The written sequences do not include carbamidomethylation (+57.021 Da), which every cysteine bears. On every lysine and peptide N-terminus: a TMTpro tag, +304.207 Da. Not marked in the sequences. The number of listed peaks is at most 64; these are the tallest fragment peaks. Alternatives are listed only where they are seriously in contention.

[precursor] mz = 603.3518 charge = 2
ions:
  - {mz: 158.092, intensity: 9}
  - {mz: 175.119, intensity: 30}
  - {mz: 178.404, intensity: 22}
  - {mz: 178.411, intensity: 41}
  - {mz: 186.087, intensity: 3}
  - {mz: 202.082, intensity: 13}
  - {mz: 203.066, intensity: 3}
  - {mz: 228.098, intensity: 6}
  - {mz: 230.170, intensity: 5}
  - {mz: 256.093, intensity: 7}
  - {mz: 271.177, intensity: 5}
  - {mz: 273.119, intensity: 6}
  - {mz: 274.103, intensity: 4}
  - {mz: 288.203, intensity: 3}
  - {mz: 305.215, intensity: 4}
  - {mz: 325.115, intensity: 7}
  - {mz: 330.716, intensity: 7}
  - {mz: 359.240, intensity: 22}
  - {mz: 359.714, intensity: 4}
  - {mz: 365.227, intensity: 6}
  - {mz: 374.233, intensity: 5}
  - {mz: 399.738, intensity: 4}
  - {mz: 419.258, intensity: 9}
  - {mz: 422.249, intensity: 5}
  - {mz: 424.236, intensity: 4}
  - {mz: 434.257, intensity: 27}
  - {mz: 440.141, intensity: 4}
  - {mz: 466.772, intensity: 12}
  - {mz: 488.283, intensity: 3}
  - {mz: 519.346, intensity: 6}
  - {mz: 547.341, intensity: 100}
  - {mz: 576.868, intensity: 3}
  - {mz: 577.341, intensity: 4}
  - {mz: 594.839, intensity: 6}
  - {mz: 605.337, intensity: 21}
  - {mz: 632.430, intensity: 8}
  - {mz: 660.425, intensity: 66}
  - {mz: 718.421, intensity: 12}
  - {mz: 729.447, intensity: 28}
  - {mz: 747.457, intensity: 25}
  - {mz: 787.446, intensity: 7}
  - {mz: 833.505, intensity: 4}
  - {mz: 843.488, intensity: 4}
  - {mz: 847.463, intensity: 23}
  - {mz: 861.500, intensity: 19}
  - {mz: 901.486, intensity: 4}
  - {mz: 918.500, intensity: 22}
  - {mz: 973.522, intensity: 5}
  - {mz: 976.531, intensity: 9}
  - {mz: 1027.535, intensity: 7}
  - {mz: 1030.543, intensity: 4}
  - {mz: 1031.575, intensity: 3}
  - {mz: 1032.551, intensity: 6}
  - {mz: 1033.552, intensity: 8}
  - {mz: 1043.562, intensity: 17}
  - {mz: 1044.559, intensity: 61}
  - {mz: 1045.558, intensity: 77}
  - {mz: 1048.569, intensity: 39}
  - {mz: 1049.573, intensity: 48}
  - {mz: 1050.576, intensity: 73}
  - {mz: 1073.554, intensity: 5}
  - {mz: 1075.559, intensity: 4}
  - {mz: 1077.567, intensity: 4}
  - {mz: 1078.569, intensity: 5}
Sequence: NWIEALR - 99%
Modifications: only the fixed ones
Theoretical neutral mass: 1204.6889 Da
Share of listed intensity explained: 18%
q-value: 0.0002
Stretches of unproven order: none
Annotation: y1 at 175.119, y2 at 288.203, y3 at 359.240, y4 at 488.283, y6 at 787.446, b1 at 419.258, b2 at 605.337, b3 at 718.421, b4 at 847.463, b5 at 918.500, b6 at 1031.575, y1-NH3 at 158.092, y2-NH3 at 271.177, a2 at 577.341, precursor-NH3++ at 594.839, whole tag at 305.215

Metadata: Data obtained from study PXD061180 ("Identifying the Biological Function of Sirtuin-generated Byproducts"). This one is from Homo sapiens. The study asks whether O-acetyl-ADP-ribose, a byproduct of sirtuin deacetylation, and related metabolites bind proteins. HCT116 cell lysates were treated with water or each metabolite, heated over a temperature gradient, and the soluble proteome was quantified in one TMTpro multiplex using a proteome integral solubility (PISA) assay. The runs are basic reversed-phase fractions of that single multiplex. Sample details: strain: HCT116; material: cell lysate; extract: soluble fraction after 48-58 °C heat gradient; multiplexed treatments: water control, O-acetyl-ADP-ribose, ADP-ribose, nicotinamide, NAD, AMP (1 mM each). For digestion, trypsin was used. Fragmentation: HCD; instrument: Orbitrap Fusion Lumos.